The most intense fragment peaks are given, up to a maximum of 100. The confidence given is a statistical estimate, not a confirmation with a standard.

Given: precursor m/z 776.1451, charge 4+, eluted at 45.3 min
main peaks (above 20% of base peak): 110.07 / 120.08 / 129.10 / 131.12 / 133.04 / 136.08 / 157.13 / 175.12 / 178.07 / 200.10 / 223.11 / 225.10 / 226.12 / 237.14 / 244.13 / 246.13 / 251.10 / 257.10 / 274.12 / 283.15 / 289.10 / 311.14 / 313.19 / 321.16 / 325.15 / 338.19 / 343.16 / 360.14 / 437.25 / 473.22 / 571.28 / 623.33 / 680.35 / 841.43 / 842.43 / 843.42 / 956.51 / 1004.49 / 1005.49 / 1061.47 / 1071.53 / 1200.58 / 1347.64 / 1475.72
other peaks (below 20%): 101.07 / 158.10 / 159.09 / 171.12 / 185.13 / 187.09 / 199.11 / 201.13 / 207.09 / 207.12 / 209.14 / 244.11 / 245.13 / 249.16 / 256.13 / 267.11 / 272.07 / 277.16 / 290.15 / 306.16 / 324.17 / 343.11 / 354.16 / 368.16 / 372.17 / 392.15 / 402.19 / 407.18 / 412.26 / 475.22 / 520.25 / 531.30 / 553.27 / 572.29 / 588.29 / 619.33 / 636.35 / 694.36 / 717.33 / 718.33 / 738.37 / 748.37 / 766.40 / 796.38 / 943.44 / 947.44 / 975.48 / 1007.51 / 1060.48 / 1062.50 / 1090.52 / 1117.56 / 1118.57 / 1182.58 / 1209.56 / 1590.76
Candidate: LC[Carbamidomethyl]QAIVHSFPTGSIDKFEDIYGWVYR
Conf.: very high, 99%
Also possible: n/a
Formula: C144H209N35O40S | Mass error: +12.8 ppm | Matched intensity: 58% | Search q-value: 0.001 | Peptide ends: one end was not made by the enzyme
Fragment matches: 120.08 is immonium F; 136.08 is immonium Y; 843.42 is y6+; 175.12 is y1+; 110.07 is immonium H; 1347.64 is y10+; 680.35 is y5+; 956.51 is y7+; 1200.58 is y9+; 360.14 is internal C[Carbamidomethyl]QA; 274.12 is b2+; 1071.53 is y8+; 289.10 is internal C[Carbamidomethyl]Q; 246.13 is a2+; 244.13 is internal DK; 313.19 is internal QAI; 157.13 is internal AI-CO; 338.19 is y2+; 473.22 is b4+; 133.04 is immonium C(cam); 225.10 is internal HS; 200.10 is internal QA; 343.16 is internal PTGS; 571.28 is internal PTGSID; 437.25 is y3+; 623.33 is y4+; 237.14 is internal VH; 321.16 is y2-NH3+; 244.11 is internal GW; 159.09 is immonium W; 199.11 is internal PT; 1590.76 is y12+; 171.12 is internal PT-CO; 402.19 is b3+; 101.07 is immonium Q; 201.13 is internal SI; 185.13 is internal AI; 158.10 is y1-NH3+; 209.14 is internal VH-CO; 1182.58 is y9-H2O+; 738.37 is y11++; 412.26 is internal QAIV; 207.09 is internal HS-H2O

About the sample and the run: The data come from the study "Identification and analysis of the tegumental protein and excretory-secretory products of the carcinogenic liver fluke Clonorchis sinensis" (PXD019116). Species listed for the study: Rattus norvegicus and Clonorchis sinensis. Sample conditions: time: adult stage. Proteins were subjected to digestion with trypsin. The experiment used LTQ Orbitrap Elite as its mass spectrometer.